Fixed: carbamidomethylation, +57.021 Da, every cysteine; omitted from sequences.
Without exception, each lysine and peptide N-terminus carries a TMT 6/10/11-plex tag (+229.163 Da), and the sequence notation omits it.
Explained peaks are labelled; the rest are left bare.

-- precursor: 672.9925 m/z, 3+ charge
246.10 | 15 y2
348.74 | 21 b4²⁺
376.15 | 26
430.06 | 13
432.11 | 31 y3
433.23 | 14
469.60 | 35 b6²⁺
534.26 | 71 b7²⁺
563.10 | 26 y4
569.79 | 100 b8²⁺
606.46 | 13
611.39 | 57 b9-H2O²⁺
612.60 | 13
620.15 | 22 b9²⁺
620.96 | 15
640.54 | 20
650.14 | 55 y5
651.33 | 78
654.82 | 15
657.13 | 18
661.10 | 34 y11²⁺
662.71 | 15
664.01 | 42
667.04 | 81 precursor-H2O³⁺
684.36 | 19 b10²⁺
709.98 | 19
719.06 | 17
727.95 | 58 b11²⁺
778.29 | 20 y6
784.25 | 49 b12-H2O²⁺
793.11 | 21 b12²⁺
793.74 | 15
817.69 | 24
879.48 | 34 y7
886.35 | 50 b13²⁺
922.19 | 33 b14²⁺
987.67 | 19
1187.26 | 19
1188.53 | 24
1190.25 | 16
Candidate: EHEALEEATQSMWAR
Certainty: almost certain
Monoisotopic mass: 2015.9574 Da; Precursor error: -0.8 ppm; Explained intensity: 66%; Bonds covered: 10 of 14; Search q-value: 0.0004; From protein: Nesprin-1 (Syne1, Q6ZWR6); Neutral mass: 2015.956 Da; Order taken from the database: E1-A4, L5-E6

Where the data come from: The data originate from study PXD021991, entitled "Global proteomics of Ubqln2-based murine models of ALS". The study's record names Homo sapiens and Mus musculus. Recorded for this sample: material: hippocampus; tmt channels: Ubqln2 knockout and wild type littermates mixed; method: TMT10-plex SPS-MS3, Orbitrap Fusion; fraction: 9. Protease: trypsin. The fragmentation method was CID. Fragment m/z values are accurate only to about 0.5.